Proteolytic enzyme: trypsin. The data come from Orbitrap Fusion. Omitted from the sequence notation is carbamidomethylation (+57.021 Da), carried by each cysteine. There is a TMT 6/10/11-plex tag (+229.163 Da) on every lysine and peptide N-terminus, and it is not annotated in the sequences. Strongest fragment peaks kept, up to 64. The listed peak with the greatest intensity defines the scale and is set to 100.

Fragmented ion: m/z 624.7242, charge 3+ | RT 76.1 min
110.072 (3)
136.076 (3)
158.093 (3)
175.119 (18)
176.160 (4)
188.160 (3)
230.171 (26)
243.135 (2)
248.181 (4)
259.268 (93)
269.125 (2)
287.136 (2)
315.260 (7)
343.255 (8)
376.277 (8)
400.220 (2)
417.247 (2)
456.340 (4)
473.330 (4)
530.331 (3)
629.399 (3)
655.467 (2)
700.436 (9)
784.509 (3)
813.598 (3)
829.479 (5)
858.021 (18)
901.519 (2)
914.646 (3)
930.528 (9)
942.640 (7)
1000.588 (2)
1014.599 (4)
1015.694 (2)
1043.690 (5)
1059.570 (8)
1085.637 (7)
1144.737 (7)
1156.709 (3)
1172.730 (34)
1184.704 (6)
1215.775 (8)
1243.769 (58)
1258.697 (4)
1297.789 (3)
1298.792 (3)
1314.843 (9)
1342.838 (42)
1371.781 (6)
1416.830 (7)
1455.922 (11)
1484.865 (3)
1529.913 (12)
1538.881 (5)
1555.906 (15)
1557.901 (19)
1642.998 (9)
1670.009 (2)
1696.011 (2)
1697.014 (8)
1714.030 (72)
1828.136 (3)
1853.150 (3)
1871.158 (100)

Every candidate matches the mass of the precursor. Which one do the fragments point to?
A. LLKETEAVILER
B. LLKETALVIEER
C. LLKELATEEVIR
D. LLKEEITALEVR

A = LLKETEAVILER.

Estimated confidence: near certain
Fragment annotation: 175.119 (y1 +R); 417.247 (y3 +LE); 530.331 (y4 +I); 629.399 (y5 +V); 700.436 (y6 +A); 829.479 (y7 +E); 930.528 (y8 +T); 1059.570 (y9 +E); 1416.830 (y10 +K); 1529.913 (y11 +L); 343.255 (b1 +L); 456.340 (b2 +L); 813.598 (b3 +K); 942.640 (b4 +E); 1043.690 (b5 +T); 1172.730 (b6 +E); 1243.769 (b7 +A); 1342.838 (b8 +V); 1455.922 (b9 +I); 158.093 (y1-NH3); 287.136 (y2-NH3); 400.220 (y3-NH3); 315.260 (a1); 914.646 (a4); 1015.694 (a5); 1144.737 (a6); 1215.775 (a7); 1314.843 (a8); 230.171 (tag ion)